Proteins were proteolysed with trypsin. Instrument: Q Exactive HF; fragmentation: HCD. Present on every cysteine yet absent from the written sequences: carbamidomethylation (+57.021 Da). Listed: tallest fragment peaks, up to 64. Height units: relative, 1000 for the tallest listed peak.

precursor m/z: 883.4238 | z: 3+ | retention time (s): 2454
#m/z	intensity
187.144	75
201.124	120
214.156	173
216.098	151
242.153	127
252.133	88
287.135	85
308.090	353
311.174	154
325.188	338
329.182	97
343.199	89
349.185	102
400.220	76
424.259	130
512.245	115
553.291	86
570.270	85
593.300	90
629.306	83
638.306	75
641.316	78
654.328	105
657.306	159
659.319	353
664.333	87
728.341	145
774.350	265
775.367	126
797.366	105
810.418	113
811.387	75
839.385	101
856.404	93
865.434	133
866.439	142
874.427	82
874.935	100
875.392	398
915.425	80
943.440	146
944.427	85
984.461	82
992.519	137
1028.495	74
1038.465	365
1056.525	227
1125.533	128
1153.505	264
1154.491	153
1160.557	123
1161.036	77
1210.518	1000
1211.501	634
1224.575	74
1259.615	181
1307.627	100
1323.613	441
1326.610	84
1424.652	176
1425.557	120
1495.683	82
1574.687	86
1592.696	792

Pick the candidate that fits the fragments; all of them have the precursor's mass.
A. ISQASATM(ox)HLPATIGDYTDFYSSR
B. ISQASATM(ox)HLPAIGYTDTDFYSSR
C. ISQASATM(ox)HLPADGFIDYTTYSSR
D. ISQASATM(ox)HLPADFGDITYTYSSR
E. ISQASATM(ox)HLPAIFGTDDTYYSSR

A - ISQASATM(ox)HLPATIGDYTDFYSSR. Ion types: b and y; matched: 16 for A, 14 for B, 11 for C, 11 for D and 11 for E.

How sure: 0.99
Marked peaks: 201.124 (b2) | 216.098 (int SQ) | 287.135 (int SQA) | 311.174 (b3-H2O) | 329.182 (b3) | 343.199 (int ATIG) | 349.185 (y3) | 400.220 (b4) | 512.245 (y4) | 641.316 (b7-H2O) | 654.328 (b13-H2O^2) | 659.319 (y5) | 774.350 (y6) | 875.392 (y7) | 943.440 (b9) | 992.519 (b10-CH4SO) | 1038.465 (y8) | 1056.525 (b10) | 1153.505 (y9) | 1160.557 (y21^2) | 1210.518 (y10) | 1224.575 (y22^2) | 1307.627 (b13-H2O) | 1323.613 (y11) | 1424.652 (y12) | 1495.683 (y13) | 1574.687 (y14-H2O) | 1592.696 (y14)